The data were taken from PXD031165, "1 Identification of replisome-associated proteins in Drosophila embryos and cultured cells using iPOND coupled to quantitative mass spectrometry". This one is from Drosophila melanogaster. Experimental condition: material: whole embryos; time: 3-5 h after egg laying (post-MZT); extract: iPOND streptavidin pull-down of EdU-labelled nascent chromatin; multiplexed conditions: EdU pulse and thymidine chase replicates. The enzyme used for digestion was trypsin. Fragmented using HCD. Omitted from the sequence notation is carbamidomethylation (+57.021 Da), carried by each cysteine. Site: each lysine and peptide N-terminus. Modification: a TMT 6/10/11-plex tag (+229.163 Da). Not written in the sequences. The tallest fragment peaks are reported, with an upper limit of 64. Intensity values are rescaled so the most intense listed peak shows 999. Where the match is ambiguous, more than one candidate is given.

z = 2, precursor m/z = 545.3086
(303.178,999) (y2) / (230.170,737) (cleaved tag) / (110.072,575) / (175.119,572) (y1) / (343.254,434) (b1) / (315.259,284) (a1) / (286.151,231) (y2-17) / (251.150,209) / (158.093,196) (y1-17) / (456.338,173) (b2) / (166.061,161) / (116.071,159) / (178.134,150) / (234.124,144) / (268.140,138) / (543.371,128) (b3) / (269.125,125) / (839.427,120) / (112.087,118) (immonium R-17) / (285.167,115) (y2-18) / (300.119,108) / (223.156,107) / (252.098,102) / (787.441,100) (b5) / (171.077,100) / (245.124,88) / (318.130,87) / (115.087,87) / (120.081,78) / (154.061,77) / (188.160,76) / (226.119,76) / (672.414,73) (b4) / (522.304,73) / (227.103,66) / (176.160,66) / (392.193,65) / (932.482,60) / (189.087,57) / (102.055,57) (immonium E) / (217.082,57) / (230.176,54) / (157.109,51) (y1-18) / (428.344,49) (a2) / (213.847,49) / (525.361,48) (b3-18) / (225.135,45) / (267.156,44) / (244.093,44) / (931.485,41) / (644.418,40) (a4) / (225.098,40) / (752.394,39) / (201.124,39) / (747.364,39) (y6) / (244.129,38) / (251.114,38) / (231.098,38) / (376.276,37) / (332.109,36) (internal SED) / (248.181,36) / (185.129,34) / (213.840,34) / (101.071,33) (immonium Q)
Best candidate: LISEDQR (confidence 99%)
PTMs: only the fixed ones
Share of listed intensity explained: 54%
Bond coverage: 6 of 6
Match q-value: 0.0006
Protein: Protein farnesyltransferase/geranylgeranyltransferase type-1 subunit alpha (Fnta, Q9VR31)
Observed mass: 1088.603 Da